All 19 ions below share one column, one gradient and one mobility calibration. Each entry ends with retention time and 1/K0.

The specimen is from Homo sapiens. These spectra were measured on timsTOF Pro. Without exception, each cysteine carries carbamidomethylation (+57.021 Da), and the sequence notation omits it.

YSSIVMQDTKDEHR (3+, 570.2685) RT 25.9 min; 1/K0 = 0.840
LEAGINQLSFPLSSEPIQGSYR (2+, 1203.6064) RT 82.5 min; 1/K0 = 1.264
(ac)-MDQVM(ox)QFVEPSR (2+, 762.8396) RT 75.1 min; 1/K0 = 1.015
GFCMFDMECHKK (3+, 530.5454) RT 42.6 min; 1/K0 = 0.781
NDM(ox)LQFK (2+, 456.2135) RT 30.3 min; 1/K0 = 0.799
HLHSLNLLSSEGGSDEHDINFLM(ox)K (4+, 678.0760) RT 60.9 min; 1/K0 = 0.950
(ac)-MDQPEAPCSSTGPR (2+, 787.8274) RT 40.7 min; 1/K0 = 1.016
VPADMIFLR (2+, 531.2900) RT 67.1 min; 1/K0 = 0.861
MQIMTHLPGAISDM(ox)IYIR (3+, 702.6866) RT 75.8 min; 1/K0 = 0.899
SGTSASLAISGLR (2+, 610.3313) RT 47.8 min; 1/K0 = 0.919
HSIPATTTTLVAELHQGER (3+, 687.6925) RT 50.0 min; 1/K0 = 0.997
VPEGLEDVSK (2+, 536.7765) RT 35.8 min; 1/K0 = 0.850
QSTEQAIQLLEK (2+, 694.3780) RT 53.4 min; 1/K0 = 0.985
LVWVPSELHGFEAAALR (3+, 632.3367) RT 81.4 min; 1/K0 = 0.854
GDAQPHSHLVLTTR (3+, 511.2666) RT 24.2 min; 1/K0 = 0.815
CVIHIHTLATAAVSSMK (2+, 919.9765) RT 51.2 min; 1/K0 = 1.162
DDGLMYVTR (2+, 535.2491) RT 47.9 min; 1/K0 = 0.865
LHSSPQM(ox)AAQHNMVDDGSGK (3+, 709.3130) RT 21.4 min; 1/K0 = 0.866
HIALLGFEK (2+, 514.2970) RT 51.3 min; 1/K0 = 0.881